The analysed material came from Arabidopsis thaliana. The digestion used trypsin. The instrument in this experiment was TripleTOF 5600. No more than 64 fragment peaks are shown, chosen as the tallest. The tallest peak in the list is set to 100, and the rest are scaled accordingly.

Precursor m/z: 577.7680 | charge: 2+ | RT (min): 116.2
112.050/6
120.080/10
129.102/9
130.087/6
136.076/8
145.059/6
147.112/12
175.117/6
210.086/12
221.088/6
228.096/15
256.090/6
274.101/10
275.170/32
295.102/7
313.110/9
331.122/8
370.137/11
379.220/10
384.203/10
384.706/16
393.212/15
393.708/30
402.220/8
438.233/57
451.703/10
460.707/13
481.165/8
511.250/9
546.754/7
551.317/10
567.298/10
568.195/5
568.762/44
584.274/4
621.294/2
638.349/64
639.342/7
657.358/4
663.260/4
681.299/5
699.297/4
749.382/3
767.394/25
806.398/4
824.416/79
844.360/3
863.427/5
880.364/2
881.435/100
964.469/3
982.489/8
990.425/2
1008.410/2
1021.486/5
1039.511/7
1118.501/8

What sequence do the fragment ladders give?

The precursor appears at m/z 577.7680 with charge 2+; its neutral mass is 1153.521 Da.

y series, C-terminal end first, starting from the mass of water plus a proton (19.018):
y1 147.112: +128.094 = K
y(n) 275.170: +128.058 = possibly Q, or A + G (order not shown)
y(n) 438.233: +163.063 = Y
y(n) 551.317: +113.084 = L/I
y(n) 638.349: +87.032 = S
y(n) 767.394: +129.045 = E
y(n) 824.416: +57.022 = G
y(n) 881.435: +57.019 = G
y(n) 982.489: +101.054 = T
y(n) 1039.511: +57.022 = G
The gap from the last y ion to the whole peptide (MH+) is 115.02, which corresponds to maybe D

b series read N-terminus first; origin at a proton (1.007):
b(n) 274.101: +273.094 = possibly S + W (order not shown)
b(n) 331.122: +57.021 = G
b(n) 880.364: +549.242 = an unassigned stretch
b(n) 1008.410: +128.046 = possibly Q, or A + G (order not shown)
Final b -> MH+ less water: 128.11 = K

These singly charged ions give only part of the sequence: [115.02]GTGGESLY[128.046]K. Mass does not tell L from I, so L stands for either.

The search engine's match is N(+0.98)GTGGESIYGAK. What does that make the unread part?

Gap 115.02 -> N(+0.98) (115.027)
Gap 128.046 -> GA (128.059)
Total: 1153.525 Da calculated, 1153.521 Da from the precursor.

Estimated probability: 0.99
Ions assigned:
  147.112 y1
  275.170 y3
  438.233 y4
  551.317 y5
  638.349 y6
  767.394 y7
  384.203 y7(2+)
  824.416 y8
  881.435 y9
  982.489 y10
  1039.511 y11
  274.101 b3
  331.122 b4
  880.364 b9
  1008.410 b11
  129.102 y1-18
  130.087 y1-17
  749.382 y7-18
  806.398 y8-18
  863.427 y9-18
  964.469 y10-18
  1021.486 y11-18
  511.250 y11-18(2+)
  256.090 b3-18
  313.110 b4-18
  370.137 b5-18
  699.297 b8-18
  990.425 b11-18
  145.059 a2
  568.762 p-18(2+)
  136.076 immonium Y